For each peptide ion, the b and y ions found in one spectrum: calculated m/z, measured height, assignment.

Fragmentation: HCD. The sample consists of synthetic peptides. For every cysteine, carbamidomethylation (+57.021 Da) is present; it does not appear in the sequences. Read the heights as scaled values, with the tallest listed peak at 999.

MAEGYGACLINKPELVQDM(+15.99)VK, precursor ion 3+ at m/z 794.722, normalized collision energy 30
147.113 ... 184 <y1> / 203.085 ... 999 <b2> / 246.181 ... 61 <y2> / 332.127 ... 391 <b3>
389.149 ... 315 <b4> / 508.244 ... 133 <y4> / 537.779 ... 128 <y9^2+> / 552.212 ... 47 <b5>
601.826 ... 98 <y10^2+> / 636.302 ... 253 <y5> / 658.848 ... 116 <y11^2+> / 715.390 ... 174 <y12^2+>
735.371 ... 219 <y6> / 771.932 ... 152 <y13^2+> / 848.455 ... 139 <y7> / 851.947 ... 267 <y14^2+>
887.466 ... 188 <y15^2+> / 915.976 ... 743 <y16^2+> / 977.497 ... 205 <y8> / 997.508 ... 264 <y17^2+>
1026.019 ... 551 <y18^2+> / 1074.550 ... 933 <y9> / 1090.540 ... 418 <y19^2+> / 1126.058 ... 237 <y20^2+>
1202.645 ... 111 <y10> / 1316.688 ... 250 <y11> / 1429.772 ... 72 <y12>

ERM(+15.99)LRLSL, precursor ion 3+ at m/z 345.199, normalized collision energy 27
132.102 ... 546 <y1> / 219.134 ... 169 <y2> / 351.689 ... 871 <b5^2+> / 408.231 ... 251 <b6^2+>
451.747 ... 999 <b7^2+> / 488.319 ... 60 <y4>

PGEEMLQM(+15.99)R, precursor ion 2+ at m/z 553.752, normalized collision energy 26
155.081 ... 400 <b2> / 175.119 ... 160 <y1> / 284.124 ... 541 <b3> / 322.154 ... 110 <y2>
413.167 ... 499 <b4> / 450.213 ... 360 <y3> / 476.715 ... 12 <y7^2+> / 505.226 ... 48 <y8^2+>
544.207 ... 172 <b5> / 563.297 ... 439 <y4> / 657.291 ... 108 <b6> / 694.337 ... 562 <y5>
785.350 ... 47 <b7> / 823.380 ... 496 <y6> / 932.385 ... 42 <b8> / 952.423 ... 407 <y7>
1009.444 ... 999 <y8>

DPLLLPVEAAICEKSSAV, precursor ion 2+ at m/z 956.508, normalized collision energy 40
118.086 ... 4 <y1> / 189.123 ... 9 <y2> / 213.087 ... 181 <b2> / 326.171 ... 999 <b3>
363.187 ... 3 <y4> / 439.255 ... 316 <b4> / 491.282 ... 53 <y5> / 552.339 ... 64 <b5>
620.325 ... 14 <y6> / 649.392 ... 4 <b6> / 780.356 ... 48 <y7> / 893.440 ... 15 <y8>
964.477 ... 9 <y9> / 1035.514 ... 8 <y10> / 1164.557 ... 7 <y11> / 1360.678 ... 14 <y13>

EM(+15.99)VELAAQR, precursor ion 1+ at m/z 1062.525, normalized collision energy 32
175.119 ... 801 <y1> / 277.085 ... 94 <b2> / 376.154 ... 115 <b3> / 445.252 ... 147 <y4>
505.196 ... 185 <b4> / 558.336 ... 999 <y5> / 618.280 ... 106 <b5> / 687.378 ... 105 <y6>
786.447 ... 226 <y7> / 933.482 ... 160 <y8>

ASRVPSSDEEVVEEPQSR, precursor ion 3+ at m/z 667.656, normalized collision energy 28
175.119 ... 18 <y1> / 244.135 ... 100 <y4^2+> / 262.151 ... 42 <y2> / 308.656 ... 5 <y5^2+>
315.178 ... 30 <b3> / 373.177 ... 25 <y6^2+> / 390.210 ... 17 <y3> / 400.698 ... 50 <b8^2+>
414.246 ... 110 <b4> / 422.712 ... 110 <y7^2+> / 465.220 ... 166 <b9^2+> / 472.246 ... 34 <y8^2+>
487.262 ... 686 <y4> / 511.299 ... 16 <b5> / 529.741 ... 700 <b10^2+> / 579.275 ... 501 <b11^2+>
598.331 ... 45 <b6> / 616.305 ... 464 <y5> / 628.810 ... 127 <b12^2+> / 658.802 ... 16 <y11^2+>
685.363 ... 34 <b7> / 693.331 ... 68 <b13^2+> / 745.348 ... 999 <y6> / 757.852 ... 38 <b14^2+>
800.390 ... 118 <b8> / 844.416 ... 810 <y7> / 929.432 ... 152 <b9> / 943.484 ... 166 <y8>
1058.475 ... 640 <b10> / 1072.527 ... 42 <y9> / 1157.543 ... 350 <b11> / 1256.612 ... 48 <b12>
1385.654 ... 9 <b13>

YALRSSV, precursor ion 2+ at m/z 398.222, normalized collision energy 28
118.086 ... 37 <y1> / 205.118 ... 18 <y2> / 235.108 ... 100 <b2> / 252.650 ... 2 <b4^2+>
292.150 ... 9 <y3> / 339.682 ... 2 <b6^2+> / 348.192 ... 4 <b3> / 448.251 ... 108 <y4>
504.293 ... 23 <b4> / 561.336 ... 796 <y5> / 591.325 ... 13 <b5> / 632.373 ... 999 <y6>
678.357 ... 40 <b6>

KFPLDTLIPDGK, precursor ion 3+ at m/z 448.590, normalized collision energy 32
147.113 ... 59 <y1> / 204.134 ... 468 <y2> / 208.611 ... 140 <y4^2+> / 265.153 ... 15 <y5^2+>
276.171 ... 39 <b2> / 319.161 ... 215 <y3> / 351.695 ... 18 <b6^2+> / 373.223 ... 29 <b3>
416.214 ... 999 <y4> / 486.307 ... 46 <b4> / 513.305 ... 7 <b9^2+> / 529.298 ... 237 <y5>
599.329 ... 17 <b11^2+> / 601.334 ... 115 <b5> / 642.382 ... 43 <y6> / 702.382 ... 160 <b6>
743.430 ... 20 <y7> / 815.466 ... 168 <b7>

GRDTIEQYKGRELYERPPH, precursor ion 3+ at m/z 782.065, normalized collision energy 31
156.077 ... 999 <y1> / 214.130 ... 165 <b2> / 253.130 ... 511 <y2> / 329.157 ... 182 <b3>
350.182 ... 520 <y3> / 672.331 ... 197 <b6> / 717.360 ... 205 <b12^2+> / 836.931 ... 391 <y13^2+>
919.955 ... 330 <b15^2+> / 957.995 ... 226 <y15^2+> / 998.006 ... 236 <b16^2+> / 1008.518 ... 314 <y16^2+>
1066.032 ... 377 <y17^2+> / 1091.548 ... 200 <b9>

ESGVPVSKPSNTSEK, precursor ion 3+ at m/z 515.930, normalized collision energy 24
147.113 ... 4 <y1> / 217.082 ... 8 <b2> / 274.103 ... 14 <b3> / 373.172 ... 15 <b4>
381.685 ... 6 <y7^2+> / 445.733 ... 4 <y8^2+> / 489.249 ... 34 <y9^2+> / 538.783 ... 21 <y10^2+>
587.309 ... 999 <y11^2+> / 636.843 ... 5 <y12^2+> / 665.354 ... 50 <y13^2+> / 708.870 ... 19 <y14^2+>
762.363 ... 42 <y7> / 890.458 ... 2 <y8> / 977.490 ... 23 <y9>

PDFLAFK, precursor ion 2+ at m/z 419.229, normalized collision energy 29
147.113 ... 481 <y1> / 213.087 ... 460 <b2> / 294.181 ... 298 <y2> / 360.155 ... 188 <b3>
365.218 ... 266 <y3> / 478.302 ... 115 <y4> / 740.398 ... 999 <y6>

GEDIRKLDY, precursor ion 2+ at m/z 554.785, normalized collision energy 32
182.081 ... 308 <y1> / 187.071 ... 348 <b2> / 297.108 ... 382 <y2> / 302.098 ... 194 <b3>
350.193 ... 12 <b6^2+> / 404.240 ... 414 <y6^2+> / 406.735 ... 280 <b7^2+> / 415.182 ... 14 <b4>
461.753 ... 270 <y7^2+> / 464.248 ... 999 <b8^2+> / 526.275 ... 105 <y8^2+> / 538.287 ... 67 <y4>
571.283 ... 115 <b5> / 694.388 ... 192 <y5> / 699.378 ... 353 <b6> / 807.472 ... 214 <y6>
812.462 ... 247 <b7> / 922.499 ... 451 <y7> / 927.489 ... 159 <b8>